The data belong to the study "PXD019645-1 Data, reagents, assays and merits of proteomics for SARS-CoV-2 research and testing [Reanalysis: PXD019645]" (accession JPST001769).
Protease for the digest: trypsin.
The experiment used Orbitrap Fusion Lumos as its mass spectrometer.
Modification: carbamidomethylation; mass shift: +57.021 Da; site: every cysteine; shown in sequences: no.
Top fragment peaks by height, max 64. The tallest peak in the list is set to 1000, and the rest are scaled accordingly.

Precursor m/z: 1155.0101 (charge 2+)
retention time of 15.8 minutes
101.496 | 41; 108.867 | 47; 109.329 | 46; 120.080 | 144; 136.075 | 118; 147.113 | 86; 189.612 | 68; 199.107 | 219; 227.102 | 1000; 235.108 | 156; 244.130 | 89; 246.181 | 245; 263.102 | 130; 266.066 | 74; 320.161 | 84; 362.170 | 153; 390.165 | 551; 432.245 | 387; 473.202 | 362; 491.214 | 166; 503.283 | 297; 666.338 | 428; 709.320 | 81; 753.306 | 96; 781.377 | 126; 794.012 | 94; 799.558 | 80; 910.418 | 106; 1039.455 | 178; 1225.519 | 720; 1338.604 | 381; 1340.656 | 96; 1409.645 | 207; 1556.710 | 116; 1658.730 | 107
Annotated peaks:
- y1 +K, 147.113
- y2 +V, 246.181
- y4 +GE, 432.245
- y5 +A, 503.283
- y6 +Y, 666.338
- y7 +D, 781.377
- y8 +E, 910.418
- y9 +E, 1039.455
- y11 +AD, 1225.519
- y12 +I, 1338.604
- y13 +A, 1409.645
- y14 +F, 1556.710
- b2 +DF, 263.102
- b6, 753.306
- a2, 235.108
- int(PE-CO), 199.107
- int(PE), 227.102
- int(TFA), 320.161
- int(PEY), 390.165
- int(PEYT), 491.214
- int(PEYTFA), 709.320
- imm(F), 120.080
- imm(Y), 136.075
Candidates, best first: {"DFPEYTFAIADEEDYAGEVK": "near certain"}
PTMs: none | Monoisotopic mass: 2308.0059 Da | Share of listed intensity explained: 83% | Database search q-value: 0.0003